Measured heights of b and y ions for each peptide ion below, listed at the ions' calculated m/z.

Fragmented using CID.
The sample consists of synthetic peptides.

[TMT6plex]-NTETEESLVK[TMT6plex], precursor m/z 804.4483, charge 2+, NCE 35
344.213 17% b1
376.276 87% y1
445.261 14% b2
475.344 41% y2
574.303 49% b3
582.321 1% y8++
588.428 15% y3
632.845 3% y9++
675.460 100% y4
933.545 80% y6
1020.468 32% b7
1034.593 62% y7
1133.552 39% b8
1163.636 23% y8
1232.621 73% b9
1264.683 32% y9

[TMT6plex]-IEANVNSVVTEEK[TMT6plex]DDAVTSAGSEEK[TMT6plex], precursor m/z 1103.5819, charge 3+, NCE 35
343.254 5% b1
376.276 15% y1
472.297 15% b2
505.318 15% y2
519.269 1% y8++
543.334 11% b3
634.361 4% y3
657.377 18% b4
661.836 2% y11++
719.349 2% y12++
721.393 4% y4
756.445 15% b5
778.414 17% y5
849.452 13% y6
870.488 11% b6
897.978 29% y13++
936.484 32% y7
957.520 9% b7
962.499 19% y14++
994.041 60% b14++
1027.021 10% y15++
1037.531 39% y8
1051.555 100% b15++
1056.589 14% b8
1077.544 11% y16++
1087.073 15% b16++
1127.078 18% y17++
1136.600 43% y9
1155.657 14% b9
1176.613 5% y18++
1187.131 11% b18++
1207.637 55% y10
1220.129 7% y19++
1230.647 8% b19++
1256.705 10% b10
1266.166 13% b20++
1277.150 18% y20++
1294.676 5% b21++
1322.664 33% y11
1326.684 12% y21++
1338.192 1% b22++
1383.706 15% y22++
1385.747 9% b11
1402.714 30% b23++
1419.224 35% y23++
1437.691 7% y12
1467.235 18% b24++
1483.746 25% y24++
1514.790 7% b12
1794.948 4% y13

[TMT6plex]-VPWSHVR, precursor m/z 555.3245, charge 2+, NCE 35
175.119 6% y1
329.239 39% b1
391.209 2% y6++
411.246 1% y3
418.734 13% b5++
426.291 2% b2
468.269 6% b6++
498.278 10% y4
612.371 3% b3
684.358 1% y5
699.403 5% b4
781.410 100% y6
836.462 6% b5
935.530 9% b6

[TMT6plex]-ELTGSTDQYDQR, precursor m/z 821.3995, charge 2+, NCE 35
303.178 50% y2
359.213 14% b1
418.204 1% y3
472.297 12% b2
573.345 12% b3
581.268 2% y4
630.366 6% b4
709.326 61% y5
717.398 6% b5
925.401 3% y7
933.473 91% b7
1012.433 4% y8
1061.531 12% b8
1069.454 14% y9
1170.502 14% y10
1224.595 9% b9
1283.586 11% y11
1339.621 100% b10
1467.680 4% b11

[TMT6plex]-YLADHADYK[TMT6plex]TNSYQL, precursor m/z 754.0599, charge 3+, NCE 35
260.160 5% y2
415.224 47% b5++
450.742 32% b6++
506.318 11% b2
508.256 68% b7++
577.355 16% b3
589.788 16% b8++
692.382 74% b4
716.370 42% y10++
725.346 32% y6
768.417 100% b9++
784.899 16% y11++
818.940 26% b10++
829.441 21% b5
875.962 63% b11++
919.478 42% b12++
1001.010 74% b13++
1015.505 11% b7
1082.604 11% y7
1245.668 16% y8
1360.695 16% y9

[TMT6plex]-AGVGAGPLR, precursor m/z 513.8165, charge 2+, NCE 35
175.119 27% y1
285.672 2% y6++
301.207 15% b1
358.229 13% b2
385.256 5% y3
442.277 10% y4
457.297 33% b3
570.336 34% y6
585.356 31% b5
642.377 100% b6
669.404 11% y7
726.426 37% y8
739.430 3% b7
852.514 48% b8

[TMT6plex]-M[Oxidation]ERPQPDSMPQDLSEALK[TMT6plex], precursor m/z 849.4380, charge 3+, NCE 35
376.276 44% y1
489.360 33% y2
659.310 22% b9++
689.440 33% y4
771.866 11% b11++
776.472 78% y5
830.427 44% y13++
885.921 33% b13++
889.556 100% y6
929.437 11% b14++
993.959 22% b15++
1004.583 22% y7
1021.033 22% y16++
1029.477 44% b16++
1086.019 22% b17++
1186.572 11% b8
1229.694 33% y9
1317.613 22% b9
1447.766 56% y11

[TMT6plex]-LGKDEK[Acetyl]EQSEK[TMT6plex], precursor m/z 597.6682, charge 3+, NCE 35
188.642 1% y1++
264.689 1% b3++
296.679 2% y3++
322.202 3% b4++
343.254 6% b1
360.708 8% y4++
376.276 100% y1
386.724 6% b5++
400.276 3% b2
425.229 2% y5++
471.777 26% b6++
505.318 77% y2
510.282 20% y6++
528.371 19% b3
536.298 42% b7++
574.803 25% y7++
592.350 85% y3
600.327 2% b8++
632.317 3% y8++
643.398 53% b4
696.364 1% y9++
708.364 12% b10++
720.409 73% y4
724.875 1% y10++
772.440 43% b5
849.452 49% y5
942.546 19% b6
1019.557 6% y6
1071.588 14% b7

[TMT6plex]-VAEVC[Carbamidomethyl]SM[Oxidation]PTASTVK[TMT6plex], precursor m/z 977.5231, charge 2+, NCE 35
376.276 25% y1
529.318 38% b3
628.387 38% b4
663.424 25% y4
734.461 12% y5
788.417 25% b5
875.449 25% b6
932.561 100% y7
1022.485 38% b7
1326.660 25% y10
1425.728 12% y11

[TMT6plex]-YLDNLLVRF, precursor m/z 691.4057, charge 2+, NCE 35
322.187 1% y2
393.234 12% b1
421.256 1% y3
506.318 7% b2
534.340 4% y4
608.866 34% b8++
621.345 92% b3
647.424 4% y5
735.387 16% b4
761.467 100% y6
848.472 28% b5
876.494 11% y7
961.556 25% b6
989.578 18% y8
1060.624 13% b7